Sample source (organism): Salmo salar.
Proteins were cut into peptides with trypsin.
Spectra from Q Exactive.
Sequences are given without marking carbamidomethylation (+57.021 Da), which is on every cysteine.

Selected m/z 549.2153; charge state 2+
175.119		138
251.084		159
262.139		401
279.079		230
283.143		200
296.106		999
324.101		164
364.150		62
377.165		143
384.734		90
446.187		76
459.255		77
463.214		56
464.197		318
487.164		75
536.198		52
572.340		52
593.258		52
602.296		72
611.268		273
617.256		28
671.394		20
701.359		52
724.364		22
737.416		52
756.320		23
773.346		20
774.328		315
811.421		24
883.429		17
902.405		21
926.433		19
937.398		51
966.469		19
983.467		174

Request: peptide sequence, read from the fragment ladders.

Taking the precursor at m/z 549.2153 with its charge of 2+, we get a neutral mass of 1096.416 Da.

Series: y; read from: C-terminus; start: water plus a proton (19.018):
y2 262.139: +243.121 = maybe D + K, or R + S; order not shown
y3 377.165: +115.026 = maybe D
y4 464.197: +87.032 = S
y5 611.268: +147.071 = F
y6 774.328: +163.060 = Y
y7 937.398: +163.070 = Y
MH+ exceeds the last y ion by 160.03, corresponding to C(+57.02)

Series: b; read from: N-terminus; start: a proton (1.007):
b2 324.101: +323.094 = maybe C(+57.02) + Y; order not shown
b3 487.164: +163.063 = Y

Combined: CYYFS<115.026><243.121>. These steps give only the mass of each gap.

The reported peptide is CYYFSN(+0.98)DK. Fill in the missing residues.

- N(+0.98): calculated 115.027, observed 115.026
- DK: calculated 243.122, observed 243.121
Peptide mass: 1096.417 Da (calculated).

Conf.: very high, 99%
Ion assignments: 296.106 is a2; 262.139 is y2; 464.197 is y4; 774.328 is y6; 611.268 is y5; 324.101 is b2; 377.165 is y3; 446.187 is y4-H2O; 487.164 is b3; 593.258 is y5-H2O; 937.398 is y7; 756.320 is y6-H2O